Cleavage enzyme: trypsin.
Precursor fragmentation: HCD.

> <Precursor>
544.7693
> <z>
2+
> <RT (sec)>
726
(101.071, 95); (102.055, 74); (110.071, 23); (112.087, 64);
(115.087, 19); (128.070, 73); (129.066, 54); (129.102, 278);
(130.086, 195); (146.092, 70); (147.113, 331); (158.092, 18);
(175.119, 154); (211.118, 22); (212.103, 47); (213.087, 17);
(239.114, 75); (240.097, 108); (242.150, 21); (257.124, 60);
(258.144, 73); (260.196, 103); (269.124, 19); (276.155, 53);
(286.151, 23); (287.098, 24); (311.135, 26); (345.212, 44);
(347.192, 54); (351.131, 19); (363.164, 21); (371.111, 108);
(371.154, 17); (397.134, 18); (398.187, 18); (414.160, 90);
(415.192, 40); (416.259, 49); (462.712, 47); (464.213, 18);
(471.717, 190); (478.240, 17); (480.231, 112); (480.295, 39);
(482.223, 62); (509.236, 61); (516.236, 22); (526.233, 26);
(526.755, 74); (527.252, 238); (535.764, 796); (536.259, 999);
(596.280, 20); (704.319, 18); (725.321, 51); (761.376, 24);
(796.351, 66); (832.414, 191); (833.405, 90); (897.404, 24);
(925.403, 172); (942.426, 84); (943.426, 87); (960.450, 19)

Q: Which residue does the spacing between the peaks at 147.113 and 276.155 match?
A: A difference of 129.042 is observed; it matches glutamate (E), residue mass 129.043.

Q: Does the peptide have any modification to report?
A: None.

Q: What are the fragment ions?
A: [(101.07, "a_1"), (102.06, "E immonium"), (112.09, "R-NH3 immonium"), (129.10, "y_1-H2O"), (130.09, "y_1-NH3"), (147.11, "y_1"), (239.11, "b_2-H2O"), (240.10, "b_2-NH3"), (257.12, "b_2"), (258.14, "y_2-H2O"), (276.16, "y_2"), (286.15, "int(ER)"), (311.14, "b_3-NH3"), (347.19, "y_3"), (363.16, "b_6-NH3^2+"), (398.19, "b_7-H2O^2+"), (415.19, "int(ERE)"), (462.71, "b_8-H2O^2+"), (471.72, "b_8^2+"), (535.76, "precursor-H2O^2+"), (536.26, "precursor-NH3^2+"), (596.28, "b_5-NH3"), (725.32, "b_6-NH3"), (761.38, "y_6"), (796.35, "b_7-NH3"), (832.41, "y_7"), (925.40, "b_8-NH3"), (942.43, "b_8"), (943.43, "b_8 isotope")]

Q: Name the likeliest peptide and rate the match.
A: QQAEREAEK
Assignment confidence: 0.99

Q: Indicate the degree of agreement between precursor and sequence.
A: The error is -1.6 ppm relative to the theoretical m/z of 544.7702.

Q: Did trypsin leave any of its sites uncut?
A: Cleavage did not occur after R5; the total is 1.

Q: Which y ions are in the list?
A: y1, y2, y3, y6 and y7.